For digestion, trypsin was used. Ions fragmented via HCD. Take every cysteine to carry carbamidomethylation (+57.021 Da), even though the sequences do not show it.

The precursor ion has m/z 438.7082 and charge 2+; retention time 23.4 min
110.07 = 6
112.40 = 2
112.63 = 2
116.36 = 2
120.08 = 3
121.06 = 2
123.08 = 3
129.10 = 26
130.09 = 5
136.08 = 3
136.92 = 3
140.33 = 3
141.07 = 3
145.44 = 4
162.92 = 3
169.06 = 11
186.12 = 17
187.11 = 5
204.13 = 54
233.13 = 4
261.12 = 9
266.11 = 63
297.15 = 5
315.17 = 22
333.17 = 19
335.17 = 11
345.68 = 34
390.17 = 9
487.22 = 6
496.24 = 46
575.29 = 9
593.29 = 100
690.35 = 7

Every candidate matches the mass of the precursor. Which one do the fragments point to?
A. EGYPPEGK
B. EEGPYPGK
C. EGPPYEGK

C, i.e. EGPPYEGK. b and y ions matched to peaks: 4 for A, 1 for B and 7 for C.

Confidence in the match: near certain, 99%
Annotated peaks:
y1-H2O+	129.10
y1-NH3+	130.09
Y immonium	136.08
b2-H2O+	169.06
y2-H2O+	186.12
y2-NH3+	187.11
y2+	204.13
internal PY-CO	233.13
internal PY	261.12
b3-H2O+	266.11
y5++	297.15
y3-H2O+	315.17
y3+	333.17
y6++	345.68
internal PYE	390.17
internal PPYE	487.22
y4+	496.24
y5-H2O+	575.29
y5+	593.29
y6+	690.35